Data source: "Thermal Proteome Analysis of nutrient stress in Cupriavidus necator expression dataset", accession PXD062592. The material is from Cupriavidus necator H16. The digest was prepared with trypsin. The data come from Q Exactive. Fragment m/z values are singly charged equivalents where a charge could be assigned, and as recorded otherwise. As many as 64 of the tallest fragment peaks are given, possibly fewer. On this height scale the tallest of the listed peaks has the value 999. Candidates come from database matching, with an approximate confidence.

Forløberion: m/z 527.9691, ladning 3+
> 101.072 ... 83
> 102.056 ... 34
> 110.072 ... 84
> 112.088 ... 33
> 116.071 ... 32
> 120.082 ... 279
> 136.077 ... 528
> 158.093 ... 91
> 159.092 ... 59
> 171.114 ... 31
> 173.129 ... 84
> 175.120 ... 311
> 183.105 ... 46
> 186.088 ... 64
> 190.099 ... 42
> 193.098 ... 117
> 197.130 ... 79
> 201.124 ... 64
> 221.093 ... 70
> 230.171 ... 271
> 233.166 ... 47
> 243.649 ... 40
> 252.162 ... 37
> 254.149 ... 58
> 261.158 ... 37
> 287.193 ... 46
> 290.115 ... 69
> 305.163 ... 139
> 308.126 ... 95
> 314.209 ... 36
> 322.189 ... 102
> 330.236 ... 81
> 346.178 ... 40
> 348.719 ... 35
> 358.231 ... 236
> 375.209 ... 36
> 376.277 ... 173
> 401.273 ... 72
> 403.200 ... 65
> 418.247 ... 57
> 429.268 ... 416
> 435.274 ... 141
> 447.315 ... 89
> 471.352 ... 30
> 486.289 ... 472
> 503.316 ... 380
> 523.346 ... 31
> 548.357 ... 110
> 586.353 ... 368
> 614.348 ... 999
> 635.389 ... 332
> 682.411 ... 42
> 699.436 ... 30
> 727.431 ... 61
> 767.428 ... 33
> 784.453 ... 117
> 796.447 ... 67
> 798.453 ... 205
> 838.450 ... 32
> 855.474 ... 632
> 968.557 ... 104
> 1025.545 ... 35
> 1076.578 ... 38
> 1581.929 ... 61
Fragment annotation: [(101.072, "imm. Q"), (112.088, "imm. R-NH3"), (120.082, "imm. F"), (136.077, "imm. Y"), (158.093, "y1-NH3"), (171.114, "int IG"), (173.129, "int SL-CO"), (175.120, "y1"), (186.088, "int GQ"), (193.098, "int GY-CO"), (201.124, "int SL"), (221.093, "int GY"), (230.171, "cleaved tag"), (233.166, "int LF-CO"), (261.158, "int LF"), (287.193, "b1"), (290.115, "int GYS-H2O"), (305.163, "y2-NH3"), (308.126, "int GYS"), (314.209, "int SLL"), (322.189, "y2"), (330.236, "a2"), (358.231, "b2"), (401.273, "a3"), (418.247, "y3-NH3"), (429.268, "b3"), (435.274, "y3"), (486.289, "b4"), (548.357, "y4"), (586.353, "a5"), (614.348, "b5"), (635.389, "y5"), (699.436, "a6"), (727.431, "b6"), (767.428, "b7-NH3"), (784.453, "b7"), (798.453, "y6"), (838.450, "y7-NH3"), (855.474, "y7"), (968.557, "y8")]
Peptide: (+229.16)-GAAGQIGYSLLFR, 99%
Molecular formula: C70[13C]4H117N18[15N]O19 | Error: -1.4 ppm | Cleavages seen: 12 of 12 | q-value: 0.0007 | Species: Cupriavidus necator